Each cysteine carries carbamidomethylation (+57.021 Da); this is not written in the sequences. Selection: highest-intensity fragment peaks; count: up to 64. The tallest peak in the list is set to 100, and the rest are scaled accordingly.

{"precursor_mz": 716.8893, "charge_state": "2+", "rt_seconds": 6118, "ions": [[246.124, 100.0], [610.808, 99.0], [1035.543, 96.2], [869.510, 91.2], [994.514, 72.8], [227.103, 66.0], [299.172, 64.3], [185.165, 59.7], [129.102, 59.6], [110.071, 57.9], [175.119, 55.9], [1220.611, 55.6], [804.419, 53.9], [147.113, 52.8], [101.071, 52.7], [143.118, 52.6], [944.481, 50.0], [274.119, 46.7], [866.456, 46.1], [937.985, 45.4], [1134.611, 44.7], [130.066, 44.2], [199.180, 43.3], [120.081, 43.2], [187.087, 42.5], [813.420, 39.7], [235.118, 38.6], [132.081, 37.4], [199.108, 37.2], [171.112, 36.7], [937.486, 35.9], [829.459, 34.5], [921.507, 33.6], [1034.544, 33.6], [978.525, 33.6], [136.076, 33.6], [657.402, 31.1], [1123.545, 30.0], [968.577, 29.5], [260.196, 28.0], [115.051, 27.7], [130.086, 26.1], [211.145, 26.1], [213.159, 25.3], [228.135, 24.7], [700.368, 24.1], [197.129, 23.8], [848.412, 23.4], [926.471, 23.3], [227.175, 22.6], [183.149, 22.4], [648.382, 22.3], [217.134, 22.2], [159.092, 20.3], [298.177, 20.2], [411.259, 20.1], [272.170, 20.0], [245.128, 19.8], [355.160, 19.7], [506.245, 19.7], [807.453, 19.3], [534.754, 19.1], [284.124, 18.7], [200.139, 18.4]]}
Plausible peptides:
  LVPEGAAM(ox)AAFALR	80%
  LVPEGASMAAFALR	5%
Precursor neutral mass: 1431.764 Da
What each peak is, taking the likeliest candidate:
mz,ion
610.81,y12^2
994.51,y10
185.17,a2
175.12,y1
1220.61,y12
866.46,y8
120.08,imm F
937.49,y9
1123.55,y11
213.16,b2
648.38,y6
355.16,internal PEGA
284.12,internal PEG

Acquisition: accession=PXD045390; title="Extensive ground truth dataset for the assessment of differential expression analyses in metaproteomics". Cleaved with trypsin. MS/MS on Orbitrap Exploris 480, fragmentation by HCD.